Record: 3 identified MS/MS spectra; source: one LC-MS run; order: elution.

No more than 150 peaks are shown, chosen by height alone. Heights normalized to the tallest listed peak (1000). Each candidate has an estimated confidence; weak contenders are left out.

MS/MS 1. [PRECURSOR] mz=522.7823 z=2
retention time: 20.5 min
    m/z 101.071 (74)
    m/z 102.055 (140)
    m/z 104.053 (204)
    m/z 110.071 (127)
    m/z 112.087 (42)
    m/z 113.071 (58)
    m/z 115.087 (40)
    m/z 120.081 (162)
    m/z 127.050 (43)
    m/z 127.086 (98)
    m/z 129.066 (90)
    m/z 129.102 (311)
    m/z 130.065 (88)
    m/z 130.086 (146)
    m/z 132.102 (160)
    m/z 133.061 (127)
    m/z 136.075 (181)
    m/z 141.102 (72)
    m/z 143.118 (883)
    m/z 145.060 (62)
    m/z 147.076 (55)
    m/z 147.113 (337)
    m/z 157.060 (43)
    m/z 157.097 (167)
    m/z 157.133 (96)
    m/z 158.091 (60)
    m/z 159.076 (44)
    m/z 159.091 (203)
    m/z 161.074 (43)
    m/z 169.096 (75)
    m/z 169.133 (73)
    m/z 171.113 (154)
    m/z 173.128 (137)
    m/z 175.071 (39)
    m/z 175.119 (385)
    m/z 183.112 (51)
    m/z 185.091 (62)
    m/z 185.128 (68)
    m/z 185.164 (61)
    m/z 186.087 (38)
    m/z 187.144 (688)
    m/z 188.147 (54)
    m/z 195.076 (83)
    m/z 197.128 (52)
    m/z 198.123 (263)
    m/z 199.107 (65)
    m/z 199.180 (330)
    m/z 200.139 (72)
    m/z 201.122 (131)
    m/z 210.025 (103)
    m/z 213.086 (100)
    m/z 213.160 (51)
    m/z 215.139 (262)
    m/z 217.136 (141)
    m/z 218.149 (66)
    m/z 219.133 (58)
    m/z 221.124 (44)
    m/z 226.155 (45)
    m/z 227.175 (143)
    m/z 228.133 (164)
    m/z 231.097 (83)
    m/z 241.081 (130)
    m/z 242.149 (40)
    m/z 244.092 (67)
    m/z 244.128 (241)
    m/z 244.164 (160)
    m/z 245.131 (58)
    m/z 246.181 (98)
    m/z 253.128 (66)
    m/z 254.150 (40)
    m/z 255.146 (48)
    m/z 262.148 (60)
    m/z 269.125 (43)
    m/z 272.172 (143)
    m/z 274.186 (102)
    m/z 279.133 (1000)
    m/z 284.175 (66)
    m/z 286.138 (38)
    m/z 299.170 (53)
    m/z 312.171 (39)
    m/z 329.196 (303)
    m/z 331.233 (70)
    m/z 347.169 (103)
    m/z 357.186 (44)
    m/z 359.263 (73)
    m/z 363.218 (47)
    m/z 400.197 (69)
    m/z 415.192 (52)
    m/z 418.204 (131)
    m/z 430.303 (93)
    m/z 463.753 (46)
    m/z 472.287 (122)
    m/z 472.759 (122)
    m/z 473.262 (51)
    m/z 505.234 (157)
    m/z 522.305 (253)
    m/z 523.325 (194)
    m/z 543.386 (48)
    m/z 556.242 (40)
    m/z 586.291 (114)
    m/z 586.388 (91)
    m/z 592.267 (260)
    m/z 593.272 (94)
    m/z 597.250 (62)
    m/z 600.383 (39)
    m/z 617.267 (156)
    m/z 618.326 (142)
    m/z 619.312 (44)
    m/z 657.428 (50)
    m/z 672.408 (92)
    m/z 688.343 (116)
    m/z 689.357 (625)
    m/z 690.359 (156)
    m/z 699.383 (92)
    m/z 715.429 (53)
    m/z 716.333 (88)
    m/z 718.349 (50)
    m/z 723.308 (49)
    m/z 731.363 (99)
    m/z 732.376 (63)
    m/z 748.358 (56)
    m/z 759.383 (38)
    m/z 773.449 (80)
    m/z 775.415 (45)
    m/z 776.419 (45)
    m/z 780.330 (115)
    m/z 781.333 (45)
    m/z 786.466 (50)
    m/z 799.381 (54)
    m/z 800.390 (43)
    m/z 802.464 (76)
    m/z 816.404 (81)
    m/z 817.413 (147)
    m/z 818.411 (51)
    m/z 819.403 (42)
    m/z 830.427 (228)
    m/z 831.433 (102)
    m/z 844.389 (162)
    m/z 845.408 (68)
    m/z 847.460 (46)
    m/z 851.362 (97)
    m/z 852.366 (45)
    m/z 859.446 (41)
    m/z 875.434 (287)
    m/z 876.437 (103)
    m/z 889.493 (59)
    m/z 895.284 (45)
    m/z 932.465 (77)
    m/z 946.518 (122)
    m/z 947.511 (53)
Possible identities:
1) EEENLALVK (prob. 90%)
Formula: C45H77N11O17
Measured neutral mass: 1043.550 Da
Residues the ladder does not order: none
Annotation:
mz,ion
147.113,y1
129.102,y1-H2O
130.086,y1-NH3
102.055,a1
241.081,b2-H2O
246.181,y2
430.303,y4
231.097,a2
359.263,y3
597.250,b5-H2O
799.381,b7
657.428,y6
786.466,y7
543.386,y5
800.390,b7 13C
Probable second peptide in the scan: VGSSEAALLAK (2+, m/z 523.30): b2 157.097, y2 218.149, b3 244.128, y3 331.233, y6 586.388, y7 715.429, y8 802.464, y9 889.493, y10 946.518

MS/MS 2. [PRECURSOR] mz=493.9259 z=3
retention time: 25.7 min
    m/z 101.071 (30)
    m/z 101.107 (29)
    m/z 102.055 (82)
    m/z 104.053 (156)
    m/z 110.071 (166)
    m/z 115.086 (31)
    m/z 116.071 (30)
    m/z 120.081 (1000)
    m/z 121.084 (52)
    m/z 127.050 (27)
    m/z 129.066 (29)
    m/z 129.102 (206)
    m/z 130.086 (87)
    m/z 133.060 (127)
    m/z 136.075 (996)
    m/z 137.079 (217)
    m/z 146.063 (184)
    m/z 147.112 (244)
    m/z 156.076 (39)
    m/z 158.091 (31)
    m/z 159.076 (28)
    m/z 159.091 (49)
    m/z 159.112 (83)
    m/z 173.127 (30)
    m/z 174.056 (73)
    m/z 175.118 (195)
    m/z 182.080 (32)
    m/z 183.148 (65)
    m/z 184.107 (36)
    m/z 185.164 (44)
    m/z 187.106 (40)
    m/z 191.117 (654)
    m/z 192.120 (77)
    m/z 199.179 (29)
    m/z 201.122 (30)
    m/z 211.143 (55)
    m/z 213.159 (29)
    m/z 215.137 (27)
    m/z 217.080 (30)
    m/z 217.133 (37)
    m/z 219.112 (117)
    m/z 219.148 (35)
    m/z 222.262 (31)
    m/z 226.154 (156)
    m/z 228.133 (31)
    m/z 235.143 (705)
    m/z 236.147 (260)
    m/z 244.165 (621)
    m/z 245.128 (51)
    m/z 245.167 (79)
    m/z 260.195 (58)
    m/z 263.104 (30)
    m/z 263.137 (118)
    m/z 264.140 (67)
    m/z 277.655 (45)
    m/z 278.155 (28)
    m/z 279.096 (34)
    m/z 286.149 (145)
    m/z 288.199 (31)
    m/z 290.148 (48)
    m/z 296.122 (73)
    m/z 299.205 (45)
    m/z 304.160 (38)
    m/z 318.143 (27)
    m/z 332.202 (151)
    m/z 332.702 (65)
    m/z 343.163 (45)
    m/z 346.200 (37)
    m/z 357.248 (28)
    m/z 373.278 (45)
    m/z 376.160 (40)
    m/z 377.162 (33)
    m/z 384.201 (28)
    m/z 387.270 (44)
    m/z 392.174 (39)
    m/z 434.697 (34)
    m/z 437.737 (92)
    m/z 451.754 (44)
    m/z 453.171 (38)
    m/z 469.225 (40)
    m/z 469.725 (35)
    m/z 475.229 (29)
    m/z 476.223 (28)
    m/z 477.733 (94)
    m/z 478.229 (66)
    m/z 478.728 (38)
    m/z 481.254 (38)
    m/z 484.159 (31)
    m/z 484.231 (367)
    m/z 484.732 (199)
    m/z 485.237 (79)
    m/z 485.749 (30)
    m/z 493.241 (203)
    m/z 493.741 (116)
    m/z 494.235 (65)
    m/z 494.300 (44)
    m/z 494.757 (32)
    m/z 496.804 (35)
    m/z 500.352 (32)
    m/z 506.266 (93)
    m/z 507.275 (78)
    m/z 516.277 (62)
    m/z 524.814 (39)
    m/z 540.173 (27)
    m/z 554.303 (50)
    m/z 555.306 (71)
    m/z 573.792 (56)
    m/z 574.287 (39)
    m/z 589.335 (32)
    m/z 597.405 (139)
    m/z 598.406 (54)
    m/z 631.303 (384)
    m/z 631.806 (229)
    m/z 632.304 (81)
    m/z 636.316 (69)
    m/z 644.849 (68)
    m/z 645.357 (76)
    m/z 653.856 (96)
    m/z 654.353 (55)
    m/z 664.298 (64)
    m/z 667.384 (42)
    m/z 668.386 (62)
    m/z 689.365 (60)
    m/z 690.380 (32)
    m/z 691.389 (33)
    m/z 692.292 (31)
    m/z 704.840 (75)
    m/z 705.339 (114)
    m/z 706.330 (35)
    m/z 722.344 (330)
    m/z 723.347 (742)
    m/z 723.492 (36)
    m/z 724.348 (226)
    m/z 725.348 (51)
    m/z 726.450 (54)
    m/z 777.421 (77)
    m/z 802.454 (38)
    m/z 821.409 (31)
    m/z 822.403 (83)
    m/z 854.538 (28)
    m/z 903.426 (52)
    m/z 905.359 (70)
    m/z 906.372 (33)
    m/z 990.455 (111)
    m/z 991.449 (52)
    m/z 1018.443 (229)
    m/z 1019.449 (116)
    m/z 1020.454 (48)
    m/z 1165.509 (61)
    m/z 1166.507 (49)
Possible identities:
1) (+42.01)-MEEGHKEPLVLR (prob. 90%)
Formula: C64H106N18O20S
Measured neutral mass: 1478.756 Da
Residues the ladder does not order: G4-H5
Annotation:
mz,ion
175.118,y1
146.063,a1
110.071,immonium H
104.053,immonium M
597.405,y5
653.856,y11^2
102.055,immonium E
174.056,b1
644.849,y11-H2O^2
654.353,y11^2 13C
726.450,y6
598.406,y5 13C
299.205,y5^2
387.270,y3
524.814,y9^2
589.335,y10^2
500.352,y4
158.091,y1-NH3
288.199,y2
101.107,immonium K
854.538,y7

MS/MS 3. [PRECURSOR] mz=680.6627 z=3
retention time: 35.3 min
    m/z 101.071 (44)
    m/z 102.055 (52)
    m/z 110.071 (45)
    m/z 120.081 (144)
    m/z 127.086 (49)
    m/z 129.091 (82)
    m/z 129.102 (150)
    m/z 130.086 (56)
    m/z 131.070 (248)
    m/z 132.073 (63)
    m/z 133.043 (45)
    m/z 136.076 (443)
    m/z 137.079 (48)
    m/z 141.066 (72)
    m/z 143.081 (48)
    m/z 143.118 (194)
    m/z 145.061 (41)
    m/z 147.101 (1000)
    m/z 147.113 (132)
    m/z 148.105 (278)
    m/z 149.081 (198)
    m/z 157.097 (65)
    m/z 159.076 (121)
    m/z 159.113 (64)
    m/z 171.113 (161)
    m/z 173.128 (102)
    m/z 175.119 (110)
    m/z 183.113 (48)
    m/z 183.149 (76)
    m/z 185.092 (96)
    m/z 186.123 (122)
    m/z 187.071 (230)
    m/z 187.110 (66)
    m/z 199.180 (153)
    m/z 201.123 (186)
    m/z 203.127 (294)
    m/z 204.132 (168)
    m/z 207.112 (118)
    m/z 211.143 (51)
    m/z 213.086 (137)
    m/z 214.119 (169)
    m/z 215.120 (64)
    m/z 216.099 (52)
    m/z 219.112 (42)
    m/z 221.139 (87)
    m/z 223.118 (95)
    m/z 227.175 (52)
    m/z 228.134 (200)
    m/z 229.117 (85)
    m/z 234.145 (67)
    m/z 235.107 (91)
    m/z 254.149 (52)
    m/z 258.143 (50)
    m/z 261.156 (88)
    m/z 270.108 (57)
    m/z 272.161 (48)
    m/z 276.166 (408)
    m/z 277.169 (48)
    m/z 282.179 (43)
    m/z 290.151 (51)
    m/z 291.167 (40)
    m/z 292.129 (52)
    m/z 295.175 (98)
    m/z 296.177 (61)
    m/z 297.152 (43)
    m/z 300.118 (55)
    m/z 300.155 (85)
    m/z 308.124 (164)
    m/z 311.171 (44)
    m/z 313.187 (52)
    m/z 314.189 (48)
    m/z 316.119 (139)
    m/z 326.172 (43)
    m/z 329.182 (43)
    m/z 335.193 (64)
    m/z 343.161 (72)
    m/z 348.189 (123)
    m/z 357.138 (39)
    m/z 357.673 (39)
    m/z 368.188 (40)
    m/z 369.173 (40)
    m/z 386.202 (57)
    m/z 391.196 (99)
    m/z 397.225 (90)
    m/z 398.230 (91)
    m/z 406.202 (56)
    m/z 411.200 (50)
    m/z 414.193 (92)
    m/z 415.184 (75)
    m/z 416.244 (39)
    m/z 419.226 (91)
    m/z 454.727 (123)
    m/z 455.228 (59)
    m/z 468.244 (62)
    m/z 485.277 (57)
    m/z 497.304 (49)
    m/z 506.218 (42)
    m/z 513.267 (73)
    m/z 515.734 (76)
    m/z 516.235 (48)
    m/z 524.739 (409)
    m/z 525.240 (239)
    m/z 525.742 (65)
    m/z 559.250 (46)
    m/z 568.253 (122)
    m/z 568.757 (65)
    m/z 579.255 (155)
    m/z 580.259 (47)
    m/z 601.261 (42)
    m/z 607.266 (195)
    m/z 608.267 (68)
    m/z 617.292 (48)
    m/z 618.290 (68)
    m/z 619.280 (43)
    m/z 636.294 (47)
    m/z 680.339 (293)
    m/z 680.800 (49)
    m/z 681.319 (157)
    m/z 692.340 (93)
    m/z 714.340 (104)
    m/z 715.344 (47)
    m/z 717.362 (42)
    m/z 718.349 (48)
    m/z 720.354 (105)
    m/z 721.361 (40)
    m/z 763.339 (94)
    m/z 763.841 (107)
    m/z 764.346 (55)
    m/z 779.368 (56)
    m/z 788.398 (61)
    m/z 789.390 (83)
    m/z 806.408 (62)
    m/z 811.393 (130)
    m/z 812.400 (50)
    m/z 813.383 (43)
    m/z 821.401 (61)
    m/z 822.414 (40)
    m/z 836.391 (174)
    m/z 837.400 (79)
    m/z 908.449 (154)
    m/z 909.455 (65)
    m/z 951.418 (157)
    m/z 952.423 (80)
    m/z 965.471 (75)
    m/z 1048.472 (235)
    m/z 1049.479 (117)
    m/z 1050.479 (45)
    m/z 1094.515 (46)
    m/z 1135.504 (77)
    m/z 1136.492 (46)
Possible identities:
1) GEEVISMTVEGPPPPEESR (prob. 90%)
Formula: C86H138N22O33S
Measured neutral mass: 2038.966 Da
Residues the ladder does not order: G1-E2, I5-V9, P15-E16, E17-S18
Annotation:
mz,ion
187.071,b2
908.449,y8
316.119,b3
811.393,y7
454.727,y8^2
159.076,a2
175.119,y1
714.340,y6
391.196,y3
965.471,y9
415.184,b4
909.455,y8 13C
455.228,y8^2 13C
406.202,y7^2
102.055,immonium E
812.400,y7 13C
617.292,y5
715.344,y6 13C
1094.515,y10
357.673,y6^2

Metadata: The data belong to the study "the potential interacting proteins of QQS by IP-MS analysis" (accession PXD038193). Organism of origin: Arabidopsis thaliana. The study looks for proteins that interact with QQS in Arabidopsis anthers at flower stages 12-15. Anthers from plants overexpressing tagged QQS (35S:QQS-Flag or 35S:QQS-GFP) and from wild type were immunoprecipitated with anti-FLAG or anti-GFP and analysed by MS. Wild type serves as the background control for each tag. Sample conditions: material: anthers; time: flower stage 12-15; genotype: QQS overexpression (35S:QQS-GFP); extract: anti-GFP immunoprecipitation. The peptides result from digestion with trypsin. Note that the data were acquired on LTQ with HCD fragmentation.